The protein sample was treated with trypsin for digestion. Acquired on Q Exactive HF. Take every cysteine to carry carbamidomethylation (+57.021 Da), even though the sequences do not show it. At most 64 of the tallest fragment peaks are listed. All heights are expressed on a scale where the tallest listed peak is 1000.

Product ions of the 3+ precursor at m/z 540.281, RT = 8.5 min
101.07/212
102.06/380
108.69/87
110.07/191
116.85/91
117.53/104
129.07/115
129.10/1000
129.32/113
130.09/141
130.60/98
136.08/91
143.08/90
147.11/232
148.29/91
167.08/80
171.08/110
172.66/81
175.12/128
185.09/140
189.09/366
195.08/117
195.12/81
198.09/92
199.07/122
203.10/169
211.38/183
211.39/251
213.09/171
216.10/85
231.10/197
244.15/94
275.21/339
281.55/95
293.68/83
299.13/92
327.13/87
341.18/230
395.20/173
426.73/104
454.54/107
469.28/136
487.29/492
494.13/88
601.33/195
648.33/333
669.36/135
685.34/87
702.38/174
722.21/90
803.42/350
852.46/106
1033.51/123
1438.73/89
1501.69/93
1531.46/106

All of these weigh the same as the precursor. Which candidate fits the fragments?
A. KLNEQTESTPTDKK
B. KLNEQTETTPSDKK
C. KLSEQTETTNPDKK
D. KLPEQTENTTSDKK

(C)

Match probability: 99%
Fragment ions:
ion	m/z
y1 +K	147.11
y2 +K	275.21
y4 +PD	487.29
y4 2+	244.15
y5 +N	601.33
y6 +T	702.38
y7 +T	803.42
y9 +TE	1033.51
y1-H2O	129.10
y1-NH3	130.09
y4-H2O	469.28
y6-NH3	685.34
b6-H2O	669.36
int NPD	327.13
int PDK	341.18
imm Q	101.07
imm E	102.06